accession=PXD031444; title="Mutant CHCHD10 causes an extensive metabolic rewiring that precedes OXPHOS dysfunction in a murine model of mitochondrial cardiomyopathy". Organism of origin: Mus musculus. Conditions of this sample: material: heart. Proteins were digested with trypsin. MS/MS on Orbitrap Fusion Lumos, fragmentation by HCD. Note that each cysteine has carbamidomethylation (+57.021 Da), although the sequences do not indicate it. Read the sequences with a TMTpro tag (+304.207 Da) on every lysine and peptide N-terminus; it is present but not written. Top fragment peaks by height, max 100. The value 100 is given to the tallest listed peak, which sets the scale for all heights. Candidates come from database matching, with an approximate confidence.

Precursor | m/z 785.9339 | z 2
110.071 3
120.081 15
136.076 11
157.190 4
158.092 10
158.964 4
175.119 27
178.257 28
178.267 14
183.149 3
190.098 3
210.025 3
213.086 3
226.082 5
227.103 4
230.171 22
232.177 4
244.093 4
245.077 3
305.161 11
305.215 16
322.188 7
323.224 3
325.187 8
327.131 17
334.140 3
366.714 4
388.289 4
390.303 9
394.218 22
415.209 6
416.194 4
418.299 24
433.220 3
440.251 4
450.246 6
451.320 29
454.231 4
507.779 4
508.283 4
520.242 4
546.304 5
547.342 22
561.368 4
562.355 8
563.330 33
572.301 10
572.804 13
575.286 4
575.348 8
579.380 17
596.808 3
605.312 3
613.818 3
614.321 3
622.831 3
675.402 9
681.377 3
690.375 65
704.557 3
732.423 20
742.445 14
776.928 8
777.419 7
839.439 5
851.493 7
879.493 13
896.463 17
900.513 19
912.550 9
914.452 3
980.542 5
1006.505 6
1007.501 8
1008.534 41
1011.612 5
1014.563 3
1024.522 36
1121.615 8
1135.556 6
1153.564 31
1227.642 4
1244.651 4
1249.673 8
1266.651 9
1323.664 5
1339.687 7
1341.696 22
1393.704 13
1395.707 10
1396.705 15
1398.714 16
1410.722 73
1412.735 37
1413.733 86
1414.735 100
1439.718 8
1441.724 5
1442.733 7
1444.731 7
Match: LEQGFELQFR (confidence 99%)
Modified residues: only the fixed ones
Chemical formula: C66[13C]7H112N16[15N]2O20
Theoretical neutral mass: 1569.8476 Da
From protein: Glycogen debranching enzyme (Agl, F8VPN4)
Protein positions: 25-34
Precursor neutral mass: 1569.853 Da
Fragment ions: immonium F = 120.081, y1-NH3 = 158.092, y1 = 175.119, y2-NH3 = 305.161, intact tag = 305.215, y2 = 322.188, internal-GFE = 334.140, a1 = 390.303, b1 = 418.299, y3-NH3 = 433.220, y3 = 450.246, y4-NH3 = 546.304, b2 = 547.342, y4 = 563.330, b3 = 675.402, b4 = 732.423, precursor-H2O²⁺ = 776.928, precursor-NH3²⁺ = 777.419, y6 = 839.439, a5 = 851.493, b5 = 879.493, y7 = 896.463, a6 = 980.542, y8-H2O = 1006.505, y8-NH3 = 1007.501, b6 = 1008.534, y8 = 1024.522, b7 = 1121.615, y9-H2O = 1135.556, y9 = 1153.564, b8 = 1249.673